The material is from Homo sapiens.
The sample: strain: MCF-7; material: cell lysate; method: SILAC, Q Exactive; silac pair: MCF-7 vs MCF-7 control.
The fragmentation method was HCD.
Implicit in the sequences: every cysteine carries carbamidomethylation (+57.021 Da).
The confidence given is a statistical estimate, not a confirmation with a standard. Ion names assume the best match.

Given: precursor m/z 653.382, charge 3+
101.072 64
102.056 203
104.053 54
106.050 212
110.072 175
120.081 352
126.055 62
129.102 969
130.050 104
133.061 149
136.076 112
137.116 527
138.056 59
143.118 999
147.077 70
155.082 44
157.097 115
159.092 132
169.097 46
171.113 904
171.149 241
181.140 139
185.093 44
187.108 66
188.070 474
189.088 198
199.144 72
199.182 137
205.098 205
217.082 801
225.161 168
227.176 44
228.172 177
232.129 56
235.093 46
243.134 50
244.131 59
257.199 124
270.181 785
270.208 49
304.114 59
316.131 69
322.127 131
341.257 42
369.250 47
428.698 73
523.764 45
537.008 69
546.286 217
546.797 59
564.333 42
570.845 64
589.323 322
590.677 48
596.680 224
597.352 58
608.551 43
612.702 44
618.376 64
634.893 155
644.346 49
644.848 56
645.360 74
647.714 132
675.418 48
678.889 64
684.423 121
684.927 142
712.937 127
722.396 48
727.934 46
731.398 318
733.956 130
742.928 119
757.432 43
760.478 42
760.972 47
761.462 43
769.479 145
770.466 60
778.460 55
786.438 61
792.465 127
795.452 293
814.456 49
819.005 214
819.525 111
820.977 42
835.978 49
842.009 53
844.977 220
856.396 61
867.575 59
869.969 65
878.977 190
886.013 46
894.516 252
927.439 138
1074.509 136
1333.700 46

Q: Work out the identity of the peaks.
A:
| m/z | ion |
|---|---|
| 106.050 | y1 +S |
| 235.093 | y2 +E |
| 322.127 | y3 +S |
| 546.286 | y10^2+ |
| 1333.700 | y12 +IE |
| 731.398 | y13^2+ +K |
| 795.452 | y14^2+ +K |
| 844.977 | y15^2+ +V |
| 894.516 | y16^2+ +V |
| 596.680 | y16^3+ |
| 171.113 | b2 +AV |
| 270.181 | b3 +V |
| 369.250 | b4 +V |
| 867.575 | b8 |
| 712.937 | b13^2+ |
| 769.479 | b14^2+ +L |
| 819.005 | b15^2+ +V |
| 217.082 | y2-H2O |
| 304.114 | y3-H2O |
| 722.396 | y13-H2O^2+ |
| 786.438 | y14-H2O^2+ |
| 835.978 | y15-H2O^2+ |
| 886.013 | y16-NH3^2+ |
| 760.478 | b14-H2O^2+ |
| 760.972 | b14-NH3^2+ |
| 143.118 | a2 |
| 341.257 | a4 |
| 647.714 | prec-NH3^3+ |
| 169.097 | int(VS-H2O) |
| 171.149 | int(VV-CO) |
| 187.108 | int(VS) |
| 199.144 | int(VV) |
| 228.172 | int(VK) |
| 243.134 | int(IE) |
| 257.199 | int(KK) |
| 102.056 | imm E |

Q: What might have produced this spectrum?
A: AVVVKKIETRDGKLVSES
Conf.: high